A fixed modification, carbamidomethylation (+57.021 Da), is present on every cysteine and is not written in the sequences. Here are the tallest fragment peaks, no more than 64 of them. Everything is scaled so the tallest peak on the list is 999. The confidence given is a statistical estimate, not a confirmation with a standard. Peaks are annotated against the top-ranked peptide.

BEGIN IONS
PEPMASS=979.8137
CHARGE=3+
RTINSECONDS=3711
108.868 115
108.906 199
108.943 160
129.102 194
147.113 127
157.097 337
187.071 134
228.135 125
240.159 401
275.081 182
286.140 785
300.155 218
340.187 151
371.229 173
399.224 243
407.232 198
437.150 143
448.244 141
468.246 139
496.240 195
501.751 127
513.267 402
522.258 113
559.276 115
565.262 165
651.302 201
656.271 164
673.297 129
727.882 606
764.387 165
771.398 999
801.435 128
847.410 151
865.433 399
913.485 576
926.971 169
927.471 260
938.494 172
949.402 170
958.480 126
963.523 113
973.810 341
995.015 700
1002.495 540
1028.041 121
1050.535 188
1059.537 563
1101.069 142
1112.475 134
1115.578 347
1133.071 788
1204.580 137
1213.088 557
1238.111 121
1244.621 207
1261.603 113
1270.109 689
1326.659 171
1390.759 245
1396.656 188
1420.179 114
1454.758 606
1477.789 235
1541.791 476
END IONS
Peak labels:
- y1-H2O+, 129.102
- y1+, 147.113
- int VGE, 286.140
- int GEL, 300.155
- int PLE, 340.187
- int VGEL, 399.224
- y3+, 407.232
- int CFE, 437.150
- y8++, 501.751
- y4+, 522.258
- y5+, 651.302
- y12++, 727.882
- y6+, 764.387
- y13++, 771.398
- y7-CH4SO+, 801.435
- b14++, 847.410
- y7+, 865.433
- y8-CH4SO+, 938.494
- precursor-CH4SO+++, 958.480
- precursor-H2O+++, 973.810
- y8+, 1002.495
- y9+, 1115.578
- y10+, 1244.621
- y12-CH4SO+, 1390.759
- b11+, 1396.656
- y12+, 1454.758
- y13-CH4SO+, 1477.789
- y13+, 1541.791
ID: KVGELNCFEYK(+27.99)SPLEIHTIEDM(+15.99)IK (fair, 70%) / (+27.99)-KVGELNCFEYKSPLEIHTIEDM(+15.99)IK (speculative, 15%)
These differ only in where the modification sits.
Taxon: Caenorhabditis elegans

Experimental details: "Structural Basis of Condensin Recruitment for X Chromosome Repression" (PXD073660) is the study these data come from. The sample is from Caenorhabditis elegans. The proteins were cleaved with trypsin. Acquisition instrument: Orbitrap Ascend.